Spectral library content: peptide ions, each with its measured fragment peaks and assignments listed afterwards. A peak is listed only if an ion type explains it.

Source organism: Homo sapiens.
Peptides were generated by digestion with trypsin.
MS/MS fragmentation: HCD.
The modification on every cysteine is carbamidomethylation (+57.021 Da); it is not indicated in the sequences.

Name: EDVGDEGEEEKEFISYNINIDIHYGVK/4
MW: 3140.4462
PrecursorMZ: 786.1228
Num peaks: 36
120.082 40 imm F
129.103 17 y1-H2O
136.076 26 imm Y
147.113 17 y1
201.125 11 internal-IS
217.082 12 a2
227.067 29 b2-H2O
245.078 75 b2
272.125 19 internal-DVG
326.136 52 b3-H2O
344.146 14 b3
364.188 26 internal-ISY
365.149 17 internal-SYN
383.157 20 b4-H2O
466.270 14 y4
498.185 27 b5-H2O
529.789 12 y9 2+
586.332 11 y10 2+
603.331 13 y5
627.226 12 b6-H2O
643.354 20 y11 2+
716.414 12 y6
724.881 19 y12 2+
725.103 24 y25 4+
768.400 63 y13 2+
824.943 34 y14 2+
831.440 31 y7
833.084 57 y21 3+
876.098 36 y22 3+
898.478 12 y15 2+
914.443 29 y23 3+
933.453 100 y24 3+
944.525 14 y8
966.478 28 y25 3+
1058.569 41 y9
1328.517 18 b12-H2O
ID confidence: 0.99

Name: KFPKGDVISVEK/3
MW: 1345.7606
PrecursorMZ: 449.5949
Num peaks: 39
120.081 10 imm F
129.103 100 y1-H2O
130.087 20 y1-NH3
147.113 27 y1
159.113 7 internal-SV-CO
187.108 8 internal-SV
201.124 3 internal-IS
217.134 4 internal-FP-CO
226.156 20 internal-PK
245.130 5 internal-FP
258.143 20 y2-H2O
316.151 3 internal-SVE
328.675 8 b6-NH3 2+
337.188 12 b6 2+
373.225 13 b3
375.226 12 y3
378.208 4 b7-NH3 2+
386.722 4 b7 2+
398.204 14 internal-PKGD
443.920 51 p-NH3 3+
462.257 62 y4
479.267 3 y9-NH3 2+
487.781 18 y9 2+
497.274 10 internal-PKGDV
527.307 3 b10-H2O 2+
575.342 36 y5
600.839 3 b11 2+
609.842 39 y11 2+
673.369 6 b6
674.412 15 y6
755.410 9 b7-NH3
772.437 13 b7
789.438 5 y7
846.458 36 y8
954.542 4 b9-H2O
955.521 5 b9-NH3
972.553 5 b9
974.551 11 y9
1071.613 3 b10
ID confidence: 0.99

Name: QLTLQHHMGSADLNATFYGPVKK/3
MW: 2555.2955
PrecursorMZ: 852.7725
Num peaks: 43
110.071 22 imm H
120.080 16 imm F
129.102 100 y1-H2O
130.086 13 y1-NH3
136.075 19 imm Y
147.113 20 y1
155.081 12 internal-GP
197.128 41 internal-PV
214.155 58 a2
215.139 20 internal-LT
224.139 13 b2-H2O
242.150 28 b2
254.149 12 internal-GPV
275.207 21 y2
325.187 22 b3-H2O
325.222 13 internal-PVK
326.172 15 b3-NH3
343.197 15 b3
382.244 12 internal-GPVK
417.214 13 internal-YGPV
420.727 11 b7-H2O 2+
421.220 15 b7-NH3 2+
471.328 35 y4
528.350 54 y5
651.306 39 b12-H2O 2+
651.800 82 b12-NH3 2+
660.311 20 b12 2+
691.412 53 y6
703.387 14 b6-H2O
704.375 15 b6-NH3
765.367 25 b14-NH3 2+
838.482 40 y7
841.433 22 b7-NH3
918.460 14 y17 2+
939.529 50 y8
972.473 12 b8-NH3
1010.568 27 y9
1124.611 40 y10
1237.693 14 y11
1352.726 16 y12
1567.799 16 y15
1698.846 12 y16
1699.856 15 y16 M+1
ID confidence: 0.99

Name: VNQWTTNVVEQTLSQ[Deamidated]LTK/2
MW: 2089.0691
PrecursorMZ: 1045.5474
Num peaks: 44
147.113 13 y1
214.119 18 b2
243.110 12 internal-NQ
248.161 30 y2
325.152 7 b3-NH3
342.178 80 b3
361.246 31 y3
429.190 9 internal-NQW
490.290 18 y4
500.264 15 a4
511.229 5 b4-NH3
528.258 41 b4
530.235 5 internal-NQWT
577.322 49 y5
611.296 15 b5-H2O
629.306 19 b5
690.410 15 y6
712.343 12 b6-H2O
713.334 13 b6-NH3
730.357 10 b6
791.456 27 y7
827.375 13 b7-NH3
844.398 14 b7
874.957 8 y15 2+
919.514 29 y8
925.452 7 b8-H2O
926.442 23 b8-NH3
929.987 15 y16-H2O 2+
938.992 22 y16 2+
943.467 44 b8
1025.512 12 b9-NH3
1030.543 5 y9-H2O
1036.548 25 p-H2O 2+
1037.036 61 p-NH3 2+
1042.535 14 b9
1048.558 66 y9
1147.626 100 y10
1171.581 8 b10
1246.697 24 y11
1299.649 5 b11
1360.741 27 y12
1461.787 33 y13
1562.836 43 y14
1748.920 16 y15
ID confidence: 0.99

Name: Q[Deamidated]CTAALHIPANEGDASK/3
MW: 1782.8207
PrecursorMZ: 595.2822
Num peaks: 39
110.072 30 imm H
129.103 9 y1-H2O
147.113 3 y1
223.155 5 internal-LH-CO
234.146 3 y2
244.130 2 internal-TAA
251.151 11 internal-LH
262.086 5 a2
305.182 9 y3
322.188 11 internal-ALH
364.235 6 internal-LHI
374.101 6 b3-NH3
383.172 36 b7-H2O 2+
392.178 9 b7 2+
393.225 5 internal-AALH
435.273 3 internal-ALHI
439.714 2 b8-H2O 2+
444.707 18 y9 2+
445.140 6 b4-NH3
477.234 11 y5
515.193 6 b5-H2O
516.186 6 b5-NH3
569.781 3 y11 2+
584.233 8 internal-PANEGD
606.277 6 y6
628.277 22 b6-H2O
661.835 5 y13 2+
720.312 15 y7
747.879 7 y15 2+
765.335 8 b7-H2O
766.326 17 b7-NH3
783.349 6 b7
791.350 11 y8
870.400 5 y9-H2O
871.393 7 y9-NH3
878.430 5 b8-H2O
879.410 8 b8-NH3
888.407 100 y9
1001.497 11 y10
ID confidence: 0.99